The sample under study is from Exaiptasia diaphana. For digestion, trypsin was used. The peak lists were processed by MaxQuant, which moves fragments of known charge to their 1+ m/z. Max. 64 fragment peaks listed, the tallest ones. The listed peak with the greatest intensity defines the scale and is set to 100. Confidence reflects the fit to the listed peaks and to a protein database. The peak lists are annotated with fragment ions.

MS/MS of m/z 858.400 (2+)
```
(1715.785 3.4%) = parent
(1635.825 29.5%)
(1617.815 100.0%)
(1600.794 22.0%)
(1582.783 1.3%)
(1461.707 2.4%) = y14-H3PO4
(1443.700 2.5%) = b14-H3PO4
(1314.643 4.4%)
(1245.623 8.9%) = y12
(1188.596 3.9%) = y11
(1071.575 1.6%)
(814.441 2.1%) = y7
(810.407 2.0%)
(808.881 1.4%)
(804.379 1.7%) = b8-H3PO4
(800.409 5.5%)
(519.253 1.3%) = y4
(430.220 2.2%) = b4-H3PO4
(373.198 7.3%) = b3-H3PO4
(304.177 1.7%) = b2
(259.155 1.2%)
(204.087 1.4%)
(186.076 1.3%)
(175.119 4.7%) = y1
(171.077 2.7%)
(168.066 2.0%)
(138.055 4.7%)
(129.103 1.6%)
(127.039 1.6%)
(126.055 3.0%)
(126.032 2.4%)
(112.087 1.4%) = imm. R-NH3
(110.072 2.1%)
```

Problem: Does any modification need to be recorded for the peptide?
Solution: Yes. Present: phosphorylation on S3.

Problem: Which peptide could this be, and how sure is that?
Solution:
- RFS[+79.9663]GPGGYPVVSQER, probability 99%

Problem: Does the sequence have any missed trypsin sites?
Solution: 1 missed, following R1.

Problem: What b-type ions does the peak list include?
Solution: b2.